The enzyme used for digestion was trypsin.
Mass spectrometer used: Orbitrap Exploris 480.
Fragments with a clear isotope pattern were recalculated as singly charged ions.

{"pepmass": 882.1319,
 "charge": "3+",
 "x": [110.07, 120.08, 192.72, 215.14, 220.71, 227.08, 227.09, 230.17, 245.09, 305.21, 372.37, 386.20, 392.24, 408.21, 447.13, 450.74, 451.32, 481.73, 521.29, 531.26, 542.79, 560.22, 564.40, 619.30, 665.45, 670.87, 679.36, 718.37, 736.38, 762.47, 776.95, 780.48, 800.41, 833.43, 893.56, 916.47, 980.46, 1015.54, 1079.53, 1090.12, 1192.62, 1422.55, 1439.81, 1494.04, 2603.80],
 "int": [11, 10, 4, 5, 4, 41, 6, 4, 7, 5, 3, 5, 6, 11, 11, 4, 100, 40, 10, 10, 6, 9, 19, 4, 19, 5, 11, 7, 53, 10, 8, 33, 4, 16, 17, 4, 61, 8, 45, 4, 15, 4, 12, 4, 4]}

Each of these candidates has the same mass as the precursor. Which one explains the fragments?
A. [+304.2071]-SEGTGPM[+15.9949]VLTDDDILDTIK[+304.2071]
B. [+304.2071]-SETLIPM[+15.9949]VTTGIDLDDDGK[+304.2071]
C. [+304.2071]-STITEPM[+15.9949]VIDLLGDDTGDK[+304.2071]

[+304.2071]-SEGTGPM[+15.9949]VLTDDDILDTIK[+304.2071], listed as A. Counting the matched b and y ions gives 13 for A, 3 for B and 2 for C.

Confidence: firm
Annotated peaks: 215.14 int(LT), 245.09 int(PM[+15.9949]), 305.21 whole tag, 392.24 b1, 447.13 int(TDDD), 451.32 y1, 521.29 b2, 564.40 y2, 665.45 y3, 679.36 b4, 718.37 b5-H2O, 736.38 b5, 762.47 y4-H2O, 780.48 y4, 833.43 b6, 893.56 y5, 916.47 b7-CH4SO, 980.46 b7, 1015.54 b8-CH4SO, 1079.53 b8, 1192.62 b9